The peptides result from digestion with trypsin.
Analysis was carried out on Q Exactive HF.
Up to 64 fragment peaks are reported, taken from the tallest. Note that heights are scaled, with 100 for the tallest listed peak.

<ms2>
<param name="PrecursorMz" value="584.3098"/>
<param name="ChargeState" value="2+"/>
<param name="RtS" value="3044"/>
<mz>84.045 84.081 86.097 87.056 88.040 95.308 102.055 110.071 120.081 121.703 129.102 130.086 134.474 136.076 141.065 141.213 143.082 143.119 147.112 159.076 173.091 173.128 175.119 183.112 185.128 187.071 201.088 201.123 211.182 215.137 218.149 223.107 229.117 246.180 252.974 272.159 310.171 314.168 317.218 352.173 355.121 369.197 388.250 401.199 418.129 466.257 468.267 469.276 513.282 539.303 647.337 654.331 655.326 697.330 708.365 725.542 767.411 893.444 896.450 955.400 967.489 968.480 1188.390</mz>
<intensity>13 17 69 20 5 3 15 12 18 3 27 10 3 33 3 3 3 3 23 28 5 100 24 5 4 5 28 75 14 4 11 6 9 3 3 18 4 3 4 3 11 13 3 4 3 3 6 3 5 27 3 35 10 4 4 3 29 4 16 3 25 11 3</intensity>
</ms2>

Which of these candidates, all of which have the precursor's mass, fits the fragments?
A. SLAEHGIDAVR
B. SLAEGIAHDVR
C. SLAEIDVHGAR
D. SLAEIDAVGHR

Selected: D, SLAEIDAVGHR. b and y ions matched to peaks: 8 for A, 7 for B, 9 for C and 11 for D.

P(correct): 99%
Fragment assignments: 173.128 -> a2 | 201.123 -> b2 | 86.097 -> imm L/I | 654.331 -> y6 | 767.411 -> y7 | 159.076 -> int(DA-CO) | 539.303 -> y5 | 967.489 -> y9 | 175.119 -> y1 | 272.159 -> b3 | 896.450 -> y8 | 102.055 -> imm E | 84.045 -> imm E-H2O | 369.197 -> y3 | 110.071 -> imm H | 229.117 -> int(ID) | 468.267 -> y4 | 88.040 -> imm D | 187.071 -> int(DA) | 183.112 -> b2-H2O | 401.199 -> b4 | 185.128 -> int(LA) | 314.168 -> int(LAE) | 352.173 -> y3-NH3